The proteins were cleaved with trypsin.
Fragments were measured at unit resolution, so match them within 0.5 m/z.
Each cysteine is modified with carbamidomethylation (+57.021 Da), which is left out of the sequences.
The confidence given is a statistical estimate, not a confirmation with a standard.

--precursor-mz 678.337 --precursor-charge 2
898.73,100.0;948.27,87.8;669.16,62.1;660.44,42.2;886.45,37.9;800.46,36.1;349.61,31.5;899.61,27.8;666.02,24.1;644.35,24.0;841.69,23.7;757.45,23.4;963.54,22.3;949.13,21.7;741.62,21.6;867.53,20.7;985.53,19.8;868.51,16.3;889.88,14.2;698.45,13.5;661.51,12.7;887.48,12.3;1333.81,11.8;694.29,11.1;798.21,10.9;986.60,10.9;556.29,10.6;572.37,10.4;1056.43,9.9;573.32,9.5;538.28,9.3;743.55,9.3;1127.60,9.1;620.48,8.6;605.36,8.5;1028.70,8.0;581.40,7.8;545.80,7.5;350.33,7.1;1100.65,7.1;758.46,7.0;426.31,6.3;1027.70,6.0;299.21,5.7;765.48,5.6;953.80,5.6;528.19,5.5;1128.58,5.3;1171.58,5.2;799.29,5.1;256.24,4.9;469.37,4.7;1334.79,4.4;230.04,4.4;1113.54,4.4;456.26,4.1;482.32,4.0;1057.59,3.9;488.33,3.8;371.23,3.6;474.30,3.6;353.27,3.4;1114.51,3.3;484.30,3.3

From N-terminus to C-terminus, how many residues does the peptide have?
Residue count: 13.

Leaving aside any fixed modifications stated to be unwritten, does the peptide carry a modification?
Yes, the peptide is modified: oxidation on M9 and a heavy SILAC label on R13.

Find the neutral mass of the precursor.
By the relation M = (m/z − 1.00728) × 2, M is 1354.659 Da.

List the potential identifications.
{"GATYYGVAM[Oxidation]GLAR[Label:13C(6)15N(4)]": "99%"}

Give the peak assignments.
230.04 -> b3, 256.24 -> y2, 426.31 -> y4, 482.32 -> y9^2, 528.19 -> a5, 538.28 -> b5-18, 556.29 -> b5, 605.36 -> y11-18^2, 644.35 -> y6, 669.16 -> parent-18^2, 694.29 -> b7-18, 743.55 -> y7, 765.48 -> b8-18, 800.46 -> y8, 963.54 -> y9, 1100.65 -> b11, 1171.58 -> b12

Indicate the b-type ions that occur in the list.
b3, b5, b11 and b12.

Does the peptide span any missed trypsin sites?
Missed cleavages: none.

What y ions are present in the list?
y2, y4, y6, y7, y8 and y9.

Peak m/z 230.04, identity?
m/z 230.04 is identified as b3, representing the first 3 residues (GAT), charge 1+.